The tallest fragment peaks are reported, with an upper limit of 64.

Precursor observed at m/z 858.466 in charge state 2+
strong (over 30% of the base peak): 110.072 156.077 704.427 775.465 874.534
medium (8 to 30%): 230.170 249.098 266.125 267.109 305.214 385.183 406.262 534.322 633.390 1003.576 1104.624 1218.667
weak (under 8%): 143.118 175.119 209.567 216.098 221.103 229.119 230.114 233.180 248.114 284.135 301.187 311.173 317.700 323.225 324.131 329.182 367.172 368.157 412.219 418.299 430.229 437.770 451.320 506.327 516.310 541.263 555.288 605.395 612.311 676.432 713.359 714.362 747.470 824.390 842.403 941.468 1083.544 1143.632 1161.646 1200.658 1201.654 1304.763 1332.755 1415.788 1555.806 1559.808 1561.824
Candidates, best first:
* [+304.2071]-TQVAAVETGGITQH - 99%
Backbone bonds with an ion: 13 of 13 | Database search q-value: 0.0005 | Precursor neutral mass: 1714.917 Da
Matched peaks: y1+ = 156.077; b5+ = 775.465; b4+ = 704.427; immonium H = 110.072; b6+ = 874.534; b3+ = 633.390; b7+ = 1003.576; y2-NH3+ = 267.109; b10+ = 1218.667; b2+ = 534.322; y3+ = 385.183; y2-H2O+ = 266.125; b1+ = 406.262; b8+ = 1104.624; cleaved tag = 305.214; a3+ = 605.395; b9-H2O+ = 1143.632; y2+ = 284.135; TQ internal = 230.114; b9+ = 1161.646; y6+ = 612.311; TGGI internal = 329.182; y7+ = 713.359; a5+ = 747.470; y8+ = 842.403; b2-H2O+ = 516.310; y3-NH3+ = 368.157; y11+ = 1083.544; y5+ = 555.288; b10-H2O+ iso1 = 1201.654; TGG internal = 216.098; b10-H2O+ = 1200.658; y3-H2O+ = 367.172; a2+ = 506.327; VE internal = 229.119; y9+ = 941.468; a4+ = 676.432; y8-H2O+ = 824.390

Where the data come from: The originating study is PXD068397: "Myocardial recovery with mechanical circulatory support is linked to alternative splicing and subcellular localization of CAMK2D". The biological material was derived from Homo sapiens. The digesting enzyme was trypsin. Instrument of acquisition: Q Exactive HF-X. These are deconvoluted peaks, so an ion of higher charge, the precursor included, can appear at its 1+ m/z.